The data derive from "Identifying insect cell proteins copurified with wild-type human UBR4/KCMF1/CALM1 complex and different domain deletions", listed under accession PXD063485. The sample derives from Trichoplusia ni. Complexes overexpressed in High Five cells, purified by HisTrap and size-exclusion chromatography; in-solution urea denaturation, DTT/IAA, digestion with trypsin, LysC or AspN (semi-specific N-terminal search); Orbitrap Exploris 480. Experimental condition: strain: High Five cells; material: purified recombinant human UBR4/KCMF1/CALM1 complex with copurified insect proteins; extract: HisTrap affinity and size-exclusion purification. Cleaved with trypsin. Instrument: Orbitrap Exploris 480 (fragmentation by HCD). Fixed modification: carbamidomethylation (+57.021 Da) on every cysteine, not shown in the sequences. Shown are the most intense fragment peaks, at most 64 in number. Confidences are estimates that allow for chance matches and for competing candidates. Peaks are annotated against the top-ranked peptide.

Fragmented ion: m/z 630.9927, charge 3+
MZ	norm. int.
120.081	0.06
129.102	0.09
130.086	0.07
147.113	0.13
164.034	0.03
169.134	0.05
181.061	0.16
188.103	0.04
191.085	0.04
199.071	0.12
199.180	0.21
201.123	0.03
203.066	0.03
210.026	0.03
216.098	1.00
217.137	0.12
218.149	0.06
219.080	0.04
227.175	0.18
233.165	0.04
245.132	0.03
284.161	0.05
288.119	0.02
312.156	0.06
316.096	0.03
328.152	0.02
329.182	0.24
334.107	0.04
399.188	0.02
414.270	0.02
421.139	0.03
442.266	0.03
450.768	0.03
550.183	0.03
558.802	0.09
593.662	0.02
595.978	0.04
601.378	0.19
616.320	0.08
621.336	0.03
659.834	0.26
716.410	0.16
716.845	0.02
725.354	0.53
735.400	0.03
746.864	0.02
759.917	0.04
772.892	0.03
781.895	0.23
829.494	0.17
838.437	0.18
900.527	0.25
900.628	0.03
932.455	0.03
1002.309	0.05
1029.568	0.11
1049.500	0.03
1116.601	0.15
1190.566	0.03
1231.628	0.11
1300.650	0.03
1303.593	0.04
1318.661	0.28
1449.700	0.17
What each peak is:
147.11 → y1
218.15 → y2
601.38 → y5
716.41 → y6
829.49 → y7
900.53 → y8
450.77 → y8(2+)
1029.57 → y9
1116.60 → y10
558.80 → y10(2+)
1231.63 → y11
616.32 → y11(2+)
1318.66 → y12
659.83 → y12(2+)
1449.70 → y13
725.35 → y13(2+)
781.90 → y14(2+)
838.44 → y15(2+)
216.10 → b2
329.18 → b3
442.27 → b4
129.10 → y1-18
130.09 → y1-17
201.12 → y2-17
1300.65 → y12-18
716.85 → y13-17(2+)
772.89 → y14-18(2+)
199.07 → b2-17
312.16 → b3-17
188.10 → a2
414.27 → a4
191.09 → int. MS-28
199.18 → int. LI-28
203.07 → int. SD
217.14 → int. IM-28
219.08 → int. MS
227.18 → int. LI
245.13 → int. IM
288.12 → int. SEA
316.10 → int. MSD-18
334.11 → int. MSD
421.14 → int. MSDS
Call: SQLIMSDSEALDNRIAK (0.99)
Molecular formula: C78H135N23O29S
Monoisotopic mass: 1889.9517 Da
Precursor mass error: +2.4 ppm
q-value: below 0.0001
Species: Trichoplusia ni